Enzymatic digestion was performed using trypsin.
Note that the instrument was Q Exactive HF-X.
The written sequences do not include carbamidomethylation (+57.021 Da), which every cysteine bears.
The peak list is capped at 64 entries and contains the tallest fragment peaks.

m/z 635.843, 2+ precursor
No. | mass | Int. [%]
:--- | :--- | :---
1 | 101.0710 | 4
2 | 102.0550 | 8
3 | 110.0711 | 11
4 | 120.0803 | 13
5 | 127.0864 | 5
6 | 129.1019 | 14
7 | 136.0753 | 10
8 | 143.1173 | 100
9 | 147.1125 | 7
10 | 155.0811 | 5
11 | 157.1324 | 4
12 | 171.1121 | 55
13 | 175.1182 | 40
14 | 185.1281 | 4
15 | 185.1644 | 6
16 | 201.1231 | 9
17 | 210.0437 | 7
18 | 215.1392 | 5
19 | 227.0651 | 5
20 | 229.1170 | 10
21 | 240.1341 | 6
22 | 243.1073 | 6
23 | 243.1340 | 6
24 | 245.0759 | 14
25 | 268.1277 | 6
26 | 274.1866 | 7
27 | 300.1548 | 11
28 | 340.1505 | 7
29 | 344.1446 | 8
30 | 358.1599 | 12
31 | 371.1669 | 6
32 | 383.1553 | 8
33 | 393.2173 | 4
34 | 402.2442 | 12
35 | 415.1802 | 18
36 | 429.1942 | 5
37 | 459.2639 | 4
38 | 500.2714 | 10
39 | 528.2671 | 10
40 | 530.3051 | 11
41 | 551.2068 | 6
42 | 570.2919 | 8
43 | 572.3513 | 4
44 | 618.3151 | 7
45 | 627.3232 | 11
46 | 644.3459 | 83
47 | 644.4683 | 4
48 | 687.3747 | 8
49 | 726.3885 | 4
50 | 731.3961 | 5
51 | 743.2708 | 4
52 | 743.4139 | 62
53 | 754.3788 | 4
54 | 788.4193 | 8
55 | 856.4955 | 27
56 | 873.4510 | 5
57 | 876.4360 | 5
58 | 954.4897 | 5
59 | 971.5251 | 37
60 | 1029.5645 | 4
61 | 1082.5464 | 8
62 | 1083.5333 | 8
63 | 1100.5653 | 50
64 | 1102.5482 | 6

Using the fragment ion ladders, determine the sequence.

Precursor neutral mass is 1269.671 Da (m/z 635.843, charge state 2+).

y series, read from the C-terminus, beginning at water plus a proton (19.018):
y1 175.1182: +156.1004 = R
y2 274.1866: +99.0684 = V
y3 402.2442: +128.0576 = Q
y4 530.3051: +128.0609 = Q
y5 644.3459: +114.0408 = N
y6 743.4139: +99.0680 = V
y7 856.4955: +113.0816 = L/I
y8 971.5251: +115.0296 = D
y9 1100.5653: +129.0402 = E
Last y ion to MH+: 170.11 = perhaps A + V, or G + L/I (order unknown)

With a proton (1.007) as the starting point, the b ladder from the N-terminus reads:
b2 171.1121: +170.1048 = perhaps A + V, or G + L/I (order unknown)
b3 300.1548: +129.0427 = E
b4 415.1802: +115.0254 = D
b5 528.2671: +113.0869 = L/I

Putting the steps together: <gap 170.1048>EDLVNQQVR. This is not a full sequence. L is written for L/I.

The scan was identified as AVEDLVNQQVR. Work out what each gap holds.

170.1048 Da is AV, whose residues add up to 170.106.
Whole peptide: calculated 1269.668 Da, measured 1269.671.

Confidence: near certain
Peak annotations:
143.12 → a2
644.35 → y5
743.41 → y6
171.11 → b2
1100.57 → y9
175.12 → y1
971.53 → y8
856.50 → y7
415.18 → b4
245.08 → int(ED)
402.24 → y3
358.16 → int(EDL)
530.31 → y4
300.15 → b3
229.12 → int(VE)
528.27 → b5
500.27 → a5
201.12 → int(VE-CO)
1082.55 → y9-H2O
102.06 → immonium E
344.14 → int(VED)
1083.53 → y9-NH3
274.19 → y2
340.15 → int(EDL-H2O)
371.17 → int(NQQ)
243.11 → int(NQ)
227.07 → int(ED-H2O)
954.49 → y8-NH3
101.07 → immonium Q
726.39 → y6-NH3